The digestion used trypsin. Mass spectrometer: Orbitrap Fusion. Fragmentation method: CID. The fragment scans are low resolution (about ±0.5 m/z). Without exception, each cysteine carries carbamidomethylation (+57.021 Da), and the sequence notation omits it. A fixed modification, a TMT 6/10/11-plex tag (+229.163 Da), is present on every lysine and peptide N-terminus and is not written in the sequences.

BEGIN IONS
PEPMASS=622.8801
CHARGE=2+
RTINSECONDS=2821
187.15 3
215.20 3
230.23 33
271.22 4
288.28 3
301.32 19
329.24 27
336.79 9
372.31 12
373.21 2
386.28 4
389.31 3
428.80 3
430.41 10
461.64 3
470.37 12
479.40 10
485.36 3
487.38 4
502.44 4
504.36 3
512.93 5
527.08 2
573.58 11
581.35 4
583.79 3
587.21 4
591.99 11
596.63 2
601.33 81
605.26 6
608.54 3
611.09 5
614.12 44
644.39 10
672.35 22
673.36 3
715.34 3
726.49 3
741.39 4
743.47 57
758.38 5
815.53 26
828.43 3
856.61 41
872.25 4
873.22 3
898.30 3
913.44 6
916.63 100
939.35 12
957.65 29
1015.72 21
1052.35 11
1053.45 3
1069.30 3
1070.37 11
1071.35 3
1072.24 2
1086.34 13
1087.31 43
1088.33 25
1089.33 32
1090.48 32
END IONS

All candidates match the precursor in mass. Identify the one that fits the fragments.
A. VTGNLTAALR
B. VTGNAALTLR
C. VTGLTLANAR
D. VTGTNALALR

Choice B (VTGNAALTLR).

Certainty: 0.99
Peak annotations:
y2-NH3 271.22
y2 288.28
a1 301.32
b1 329.24
y3-NH3 372.31
y3-NH3 M+1 373.21
y3 389.31
b2 430.41
y4-NH3 485.36
b3 487.38
y4 502.44
y5 or a4 573.58
b4 601.33
precursor-H2O 2+ 614.12
y6 644.39
b5 672.35
b5 M+1 673.36
b6-NH3 726.49
y7-NH3 741.39
b6 743.47
y7 758.38
y8 815.53
b7 856.61
y9 916.63
b8 957.65